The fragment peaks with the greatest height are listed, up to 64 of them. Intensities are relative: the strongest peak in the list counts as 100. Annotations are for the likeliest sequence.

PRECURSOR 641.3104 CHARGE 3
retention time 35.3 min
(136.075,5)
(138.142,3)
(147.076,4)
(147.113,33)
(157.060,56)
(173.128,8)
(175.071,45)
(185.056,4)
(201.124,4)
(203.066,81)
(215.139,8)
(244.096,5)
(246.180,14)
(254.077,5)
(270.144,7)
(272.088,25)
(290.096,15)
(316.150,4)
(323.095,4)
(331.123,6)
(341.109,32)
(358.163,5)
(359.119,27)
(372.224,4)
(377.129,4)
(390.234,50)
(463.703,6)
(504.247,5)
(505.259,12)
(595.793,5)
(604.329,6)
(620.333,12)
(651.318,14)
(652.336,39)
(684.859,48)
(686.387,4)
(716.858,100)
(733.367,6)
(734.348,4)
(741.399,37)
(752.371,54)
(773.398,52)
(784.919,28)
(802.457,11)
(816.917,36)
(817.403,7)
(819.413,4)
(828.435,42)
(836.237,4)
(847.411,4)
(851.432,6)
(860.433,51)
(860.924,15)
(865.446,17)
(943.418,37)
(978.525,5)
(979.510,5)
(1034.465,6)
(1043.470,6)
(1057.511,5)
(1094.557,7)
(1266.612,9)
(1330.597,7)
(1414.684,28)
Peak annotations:
mz,ion
147.113,y1 +K
246.180,y2 +V
390.234,y4 +GS
505.259,y5 +D
604.329,y6 +V
733.367,y7 +E
595.793,y11^2+
652.336,y12^2+ +L
716.858,y13^2+ +E
773.398,y14^2+ +I
816.917,y15^2+ +S
860.433,y16^2+ +S
203.066,b2 +SD
290.096,b3 +S
377.129,b4 +S
372.224,y4-H2O
620.333,y12-CH4SO^2+
1414.684,y13-H2O
684.859,y13-CH4SO^2+
741.399,y14-CH4SO^2+
784.919,y15-CH4SO^2+
828.435,y16-CH4SO^2+
851.432,y16-H2O^2+
185.056,b2-H2O
272.088,b3-H2O
359.119,b4-H2O
175.071,a2
173.128,internal-SI-CO
201.124,internal-SI
Proposed peptides:
#1 SDSSIELRGPM[Oxidation]EVDGSVK [0.99]
Modifications: oxidation on M11 | Error: -0.3 ppm | Share of listed intensity explained: 69% | Backbone bonds with an ion: 12 of 17 | Protein match: Polymer-forming cytoskeletal protein (SMACR_00158, A0A8S8ZL50) | Species: Sordaria macrospora | Measured neutral mass: 1920.909 Da | Order taken from the database: S1-D2, R8-M11, G15-S16
Further peaks fit a co-eluting peptide: KYEGHNVDILTFNQSR, charge 3, m/z 640.99; its peaks: y4 504.247, y5 651.318, y6 752.371, y7 865.446

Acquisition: Organism(s): Sordaria macrospora. Experimental condition: strain: R19027 (wild type); genotype: wild type; genome: PRJNA391581; material: mycelium; time: 7 days; medium: BMM liquid medium; method: trypsin digestion, pH 8. The digesting enzyme was trypsin.